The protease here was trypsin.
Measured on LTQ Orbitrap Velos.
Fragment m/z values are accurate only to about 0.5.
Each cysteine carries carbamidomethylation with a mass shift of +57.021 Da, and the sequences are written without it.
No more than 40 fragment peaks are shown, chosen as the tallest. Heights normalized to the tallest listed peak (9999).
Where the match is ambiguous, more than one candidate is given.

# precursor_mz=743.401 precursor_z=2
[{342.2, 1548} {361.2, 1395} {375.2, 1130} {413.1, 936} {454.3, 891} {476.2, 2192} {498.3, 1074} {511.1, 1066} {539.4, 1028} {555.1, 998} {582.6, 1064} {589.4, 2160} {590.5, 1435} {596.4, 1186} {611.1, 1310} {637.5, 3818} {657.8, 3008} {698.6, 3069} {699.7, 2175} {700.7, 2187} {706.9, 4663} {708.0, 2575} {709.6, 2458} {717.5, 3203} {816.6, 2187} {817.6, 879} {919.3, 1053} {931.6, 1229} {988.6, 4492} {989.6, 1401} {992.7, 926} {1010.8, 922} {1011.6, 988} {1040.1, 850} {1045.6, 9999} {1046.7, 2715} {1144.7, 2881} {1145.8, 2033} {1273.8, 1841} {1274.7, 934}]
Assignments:
y5 589.4
y6 +Q 717.5
y7 +V 816.6
y8 +D 931.6
y9 +G 988.6
y12 +VVS 1273.8
y12^2 637.5
y7 isotope 817.6
y9 isotope 989.6
y12 isotope 1274.7
Matches:
* VIVVSGDVQDEAVR - very likely
Mods: none; Molecular formula: C63H108N18O23; Theoretical neutral mass: 1484.7835 Da; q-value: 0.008; Neutral mass: 1484.787 Da; Order not shown by the fragments: V1-I2, V3-S5, D10-R14